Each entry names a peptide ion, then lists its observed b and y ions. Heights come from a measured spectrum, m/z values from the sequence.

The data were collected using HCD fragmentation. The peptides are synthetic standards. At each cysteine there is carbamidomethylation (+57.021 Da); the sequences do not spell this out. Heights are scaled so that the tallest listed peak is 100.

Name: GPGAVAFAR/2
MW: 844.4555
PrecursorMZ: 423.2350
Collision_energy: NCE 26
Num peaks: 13
155.081 22 b2
175.119 6 y1
212.103 21 b3
246.156 3 y2
283.140 28 b4
382.208 12 b5
393.224 15 y3
394.724 30 y8²⁺
453.246 2 b6
464.262 70 y4
563.330 80 y5
634.367 20 y6
691.389 100 y7

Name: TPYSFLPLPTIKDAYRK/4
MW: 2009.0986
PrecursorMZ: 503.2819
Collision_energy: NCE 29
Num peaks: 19
147.113 2 y1
199.108 3 b2
269.161 1 y4²⁺
362.171 1 b3
364.545 11 y9³⁺
390.722 1 y6²⁺
434.591 12 y11³⁺
447.264 3 y7²⁺
449.203 2 b4
497.788 5 y8²⁺
537.314 10 y4
546.314 100 y9²⁺
596.271 15 b5
602.856 6 y10²⁺
651.382 42 y11²⁺
709.356 25 b6
780.436 3 y6
893.520 1 y7
1091.621 2 y9

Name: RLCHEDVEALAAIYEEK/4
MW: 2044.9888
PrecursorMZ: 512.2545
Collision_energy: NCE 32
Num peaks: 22
147.113 4 y1
276.155 9 y2
341.176 2 y5²⁺
348.666 2 b5²⁺
405.198 5 y3
406.179 24 b6²⁺
455.714 15 b7²⁺
520.235 49 b8²⁺
555.753 100 b9²⁺
567.282 2 b4
568.261 31 y4
612.296 15 b10²⁺
647.814 7 b11²⁺
681.345 14 y5
683.333 2 b12²⁺
696.325 2 b5
752.383 14 y6
811.352 3 b6
823.420 9 y7
910.420 1 b7
1039.463 2 b8
1110.500 4 b9

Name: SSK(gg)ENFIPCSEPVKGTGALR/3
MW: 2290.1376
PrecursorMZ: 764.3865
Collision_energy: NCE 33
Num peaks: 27
175.119 4 y1
351.716 2 y7²⁺
416.262 2 y4
417.209 8 b3
449.777 8 y9²⁺
514.298 1 y10²⁺
517.309 2 y5
546.252 3 b4
557.814 2 y11²⁺
574.331 14 y6
637.830 9 y12²⁺
660.295 1 b5
686.356 100 y13²⁺
702.426 11 y7
742.898 15 y14²⁺
801.494 3 y8
807.363 4 b6
816.432 2 y15²⁺
873.454 5 y16²⁺
898.547 33 y9
920.447 5 b7
937.975 3 y17²⁺
1027.589 4 y10
1114.621 11 y11
1274.652 4 y12
1371.705 38 y13
1484.789 1 y14

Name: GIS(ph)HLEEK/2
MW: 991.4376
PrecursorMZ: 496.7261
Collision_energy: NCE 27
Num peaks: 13
147.113 64 y1
171.113 21 b2
276.155 100 y2
328.174 12 y5²⁺
338.111 13 b3
405.198 28 y3
411.673 48 y6²⁺
518.282 29 y4
588.254 10 b5
655.341 31 y5
717.297 24 b6
822.339 35 y6
846.339 20 b7

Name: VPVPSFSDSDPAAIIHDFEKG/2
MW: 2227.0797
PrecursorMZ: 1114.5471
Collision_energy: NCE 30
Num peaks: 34
197.128 100 b2
204.134 13 y2
296.197 30 b3
333.177 6 y3
393.250 8 b4
480.245 16 y4
595.272 21 y5
627.350 5 b6
732.331 54 y6
801.376 5 y15²⁺
829.409 10 b8
845.415 35 y7
874.928 11 b17²⁺
918.426 3 y17²⁺
948.462 3 b18²⁺
966.952 100 y18²⁺
1012.984 5 b19²⁺
1016.487 5 y19²⁺
1029.536 8 y9
1031.468 30 b10
1065.013 8 y20²⁺
1077.031 3 b20²⁺
1197.626 89 y11
1270.595 5 b13
1312.653 6 y12
1383.679 5 b14
1399.685 13 y13
1496.763 5 b15
1514.712 5 y14
1601.744 10 y15
1633.822 2 b16
1748.849 2 b17
1835.845 3 y17
1932.897 8 y18

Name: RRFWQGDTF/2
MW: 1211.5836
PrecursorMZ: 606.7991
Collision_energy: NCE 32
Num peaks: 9
166.086 7 y1
267.134 6 y2
313.210 1 b2
387.712 3 b5²⁺
416.222 1 b6²⁺
473.736 100 b7²⁺
524.260 4 b8²⁺
567.241 1 y5
646.357 1 b4

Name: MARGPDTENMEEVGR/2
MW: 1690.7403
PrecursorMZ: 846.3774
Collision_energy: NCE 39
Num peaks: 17
175.119 47 y1
203.085 9 b2
232.140 10 y2
331.209 38 y3
359.186 35 b3
416.207 7 b4
460.251 22 y4
486.714 7 b9²⁺
628.287 100 b6
720.334 8 y6
834.377 26 y7
858.377 21 b8
1064.468 80 y9
1179.495 7 y10
1276.547 7 y11
1333.569 52 y12
1361.546 18 b12

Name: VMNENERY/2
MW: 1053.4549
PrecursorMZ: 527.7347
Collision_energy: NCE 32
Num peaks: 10
182.081 5 y1
231.116 10 b2
338.182 5 y2
345.159 2 b3
467.225 4 y3
478.201 2 y7²⁺
581.268 15 y4
710.310 17 y5
824.353 100 y6
955.394 32 y7

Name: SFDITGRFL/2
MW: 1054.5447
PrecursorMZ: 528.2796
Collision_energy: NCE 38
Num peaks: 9
132.102 7 y1
235.108 32 b2
279.170 6 y2
350.135 38 b3
435.271 3 y3
492.293 26 y4
593.341 87 y5
706.425 53 y6
821.452 100 y7

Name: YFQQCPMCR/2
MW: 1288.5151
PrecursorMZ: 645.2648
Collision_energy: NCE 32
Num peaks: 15
175.119 21 y1
282.125 4 y4²⁺
311.139 20 b2
335.150 9 y2
362.140 6 y5²⁺
439.198 14 b3
466.190 6 y3
490.199 4 y7²⁺
563.243 100 y4
567.256 5 b4
723.273 62 y5
727.287 5 b5
851.332 64 y6
979.391 63 y7
1126.459 8 y8